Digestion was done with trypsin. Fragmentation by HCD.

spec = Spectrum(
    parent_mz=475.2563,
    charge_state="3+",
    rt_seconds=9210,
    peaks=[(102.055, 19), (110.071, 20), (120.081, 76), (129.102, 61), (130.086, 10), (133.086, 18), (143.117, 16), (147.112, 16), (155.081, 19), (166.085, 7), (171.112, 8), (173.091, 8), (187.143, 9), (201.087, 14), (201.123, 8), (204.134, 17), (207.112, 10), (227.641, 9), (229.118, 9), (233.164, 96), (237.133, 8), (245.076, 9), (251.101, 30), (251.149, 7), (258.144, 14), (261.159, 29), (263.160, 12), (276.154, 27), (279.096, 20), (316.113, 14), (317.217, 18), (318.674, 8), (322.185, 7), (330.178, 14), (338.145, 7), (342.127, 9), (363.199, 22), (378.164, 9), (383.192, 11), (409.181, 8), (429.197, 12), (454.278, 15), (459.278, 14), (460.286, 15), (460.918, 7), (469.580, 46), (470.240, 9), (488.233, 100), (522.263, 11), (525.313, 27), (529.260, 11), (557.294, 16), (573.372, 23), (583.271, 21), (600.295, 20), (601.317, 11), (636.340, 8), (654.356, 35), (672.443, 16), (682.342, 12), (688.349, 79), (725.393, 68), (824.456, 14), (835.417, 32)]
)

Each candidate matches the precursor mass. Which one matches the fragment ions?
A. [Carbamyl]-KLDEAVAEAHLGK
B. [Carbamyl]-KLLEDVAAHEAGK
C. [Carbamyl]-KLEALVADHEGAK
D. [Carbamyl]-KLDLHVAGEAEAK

Selected: A, [Carbamyl]-KLDEAVAEAHLGK.

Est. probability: 99%
Matched peaks: 102.055 = imm. E, 110.071 = imm. H, 129.102 = y1-H2O+, 130.086 = y1-NH3+, 147.112 = y1+, 204.134 = y2+, 227.641 = y4++, 263.160 = y5++, 316.113 = internal DEA, 317.217 = y3+, 318.674 = y6-H2O++, 322.185 = internal AHL, 338.145 = internal EAH, 363.199 = y7++, 383.192 = b3-NH3+, 409.181 = internal AEAH, 429.197 = internal LDEA, 454.278 = y4+, 469.580 = p-NH3+++, 525.313 = y5+, 529.260 = b4+, 583.271 = b5-NH3+, 600.295 = b5+, 636.340 = y6-H2O+, 654.356 = y6+, 682.342 = b6-NH3+, 725.393 = y7+, 824.456 = y8+